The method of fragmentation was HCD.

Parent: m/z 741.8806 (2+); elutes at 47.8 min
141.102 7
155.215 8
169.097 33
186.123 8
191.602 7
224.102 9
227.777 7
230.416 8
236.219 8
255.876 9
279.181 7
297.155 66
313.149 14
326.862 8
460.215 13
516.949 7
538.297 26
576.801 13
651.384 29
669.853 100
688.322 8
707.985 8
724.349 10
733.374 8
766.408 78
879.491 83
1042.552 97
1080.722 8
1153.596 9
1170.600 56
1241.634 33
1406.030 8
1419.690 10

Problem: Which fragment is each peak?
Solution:
mz,ion
538.297,y4
651.384,y5 +I
766.408,y6 +D
879.491,y7 +L
1042.552,y8 +Y
1170.600,y9 +Q
1241.634,y10 +A
669.853,y11^2 +P
313.149,b4
1153.596,y9-NH3
576.801,y9-H2O^2
224.102,b3-H2O
733.374,precursor-NH3^2
141.102,int PA-CO
169.097,int PA
297.155,int PAQ
460.215,int PAQY
688.322,int PAQYLD

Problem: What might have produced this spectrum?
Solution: GSPAQYLDISYIR
ID confidence: 99%

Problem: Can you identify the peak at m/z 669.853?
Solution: The ion observed at m/z 669.853 is y11^2. It represents the last 11 residues (PAQYLDISYIR), charge 2+.

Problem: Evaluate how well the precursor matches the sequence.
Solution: Calculated m/z: 741.8830; error: -3.2 ppm.

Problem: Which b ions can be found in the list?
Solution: b4.

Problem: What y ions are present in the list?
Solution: y4, y5, y6, y7, y8, y9, y10 and y11.